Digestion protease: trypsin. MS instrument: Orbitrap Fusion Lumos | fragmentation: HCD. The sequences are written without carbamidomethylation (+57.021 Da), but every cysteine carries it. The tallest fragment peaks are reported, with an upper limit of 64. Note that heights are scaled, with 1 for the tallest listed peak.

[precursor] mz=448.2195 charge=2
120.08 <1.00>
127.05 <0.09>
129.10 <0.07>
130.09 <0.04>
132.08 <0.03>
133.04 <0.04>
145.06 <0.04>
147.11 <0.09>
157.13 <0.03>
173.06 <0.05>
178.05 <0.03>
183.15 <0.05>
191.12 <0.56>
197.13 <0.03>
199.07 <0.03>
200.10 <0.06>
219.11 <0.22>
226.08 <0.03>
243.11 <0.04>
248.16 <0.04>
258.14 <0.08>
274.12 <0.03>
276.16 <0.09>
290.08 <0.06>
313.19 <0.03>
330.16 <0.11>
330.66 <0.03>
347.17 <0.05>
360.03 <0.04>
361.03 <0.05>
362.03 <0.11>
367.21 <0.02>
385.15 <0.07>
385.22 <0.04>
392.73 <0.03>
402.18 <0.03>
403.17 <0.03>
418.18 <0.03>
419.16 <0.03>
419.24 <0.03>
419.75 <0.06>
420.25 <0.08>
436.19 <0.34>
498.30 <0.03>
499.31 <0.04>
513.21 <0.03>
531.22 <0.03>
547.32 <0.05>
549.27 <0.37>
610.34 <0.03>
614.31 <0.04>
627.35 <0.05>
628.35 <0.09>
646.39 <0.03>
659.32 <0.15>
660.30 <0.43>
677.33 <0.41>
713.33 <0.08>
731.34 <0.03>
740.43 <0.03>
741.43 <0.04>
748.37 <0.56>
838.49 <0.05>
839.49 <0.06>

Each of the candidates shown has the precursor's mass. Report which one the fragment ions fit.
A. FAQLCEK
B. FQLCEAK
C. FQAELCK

A
b and y ions matched in the spectrum: 8 for A, 2 for B and 4 for C.

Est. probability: 0.99
Peaks accounted for: 120.08 is imm F, 129.10 is y1-H2O, 130.09 is y1-NH3, 133.04 is imm C(cam), 147.11 is y1, 191.12 is a2, 200.10 is internal AQ, 219.11 is b2, 258.14 is y2-H2O, 274.12 is internal LC, 276.16 is y2, 290.08 is internal CE, 313.19 is internal AQL, 330.16 is y5-H2O^2, 347.17 is b3, 385.15 is internal LCE-H2O, 402.18 is internal QLC, 403.17 is internal LCE, 418.18 is y3-H2O, 419.16 is y3-NH3, 436.19 is y3, 549.27 is y4, 659.32 is y5-H2O, 660.30 is y5-NH3, 677.33 is y5, 731.34 is y6-NH3, 748.37 is y6
Likely also present: GDNQSPIELHTK [z=3] - 173.06 is b2, 248.16 is y2, 385.22 is y3, 498.30 is y4, 627.35 is y5, 740.43 is y6